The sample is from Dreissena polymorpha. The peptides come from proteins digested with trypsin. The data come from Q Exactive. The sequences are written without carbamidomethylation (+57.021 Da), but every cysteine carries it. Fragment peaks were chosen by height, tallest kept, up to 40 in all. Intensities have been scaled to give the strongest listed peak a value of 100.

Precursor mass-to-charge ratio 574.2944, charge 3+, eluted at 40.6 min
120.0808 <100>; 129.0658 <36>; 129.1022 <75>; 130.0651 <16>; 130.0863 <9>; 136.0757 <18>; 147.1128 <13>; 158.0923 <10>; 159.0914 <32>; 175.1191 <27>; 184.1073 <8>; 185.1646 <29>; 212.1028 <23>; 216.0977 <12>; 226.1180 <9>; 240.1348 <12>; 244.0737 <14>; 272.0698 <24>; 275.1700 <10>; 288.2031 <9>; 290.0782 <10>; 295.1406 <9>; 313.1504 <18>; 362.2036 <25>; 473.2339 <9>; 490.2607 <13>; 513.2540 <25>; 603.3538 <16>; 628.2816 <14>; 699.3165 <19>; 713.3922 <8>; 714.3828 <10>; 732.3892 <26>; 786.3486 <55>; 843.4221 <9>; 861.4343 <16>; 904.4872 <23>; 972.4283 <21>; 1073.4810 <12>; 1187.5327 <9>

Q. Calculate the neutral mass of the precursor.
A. 1719.861 Da, i.e. (m/z − 1.00728) × 3.

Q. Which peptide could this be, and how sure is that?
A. LVKEENFEELQSGAK, very high

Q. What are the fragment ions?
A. 120.0808: imm(F) | 129.1022: y(1)-H2O+ | 130.0863: y(1)-NH3+ | 147.1128: y(1)+ | 185.1646: a(2)+ | 216.0977: int. SGA | 275.1700: y(3)+ | 362.2036: y(4)+ | 473.2339: y(5)-NH3+ | 490.2607: y(5)+ | 603.3538: y(6)+ | 713.3922: b(6)+ | 714.3828: y(7)-H2O+ | 732.3892: y(7)+ | 843.4221: b(7)-NH3+ | 861.4343: y(8)+

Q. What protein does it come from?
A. Uncharacterized protein (DPMN_139111, A0A9D4G540), residues 359 to 373.

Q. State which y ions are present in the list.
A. y1, y3, y4, y5, y6, y7 and y8.

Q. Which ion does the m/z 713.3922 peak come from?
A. The peak at m/z 713.3922 comes from b(6)+, that is, the first 6 residues (LVKEEN), charge 1+.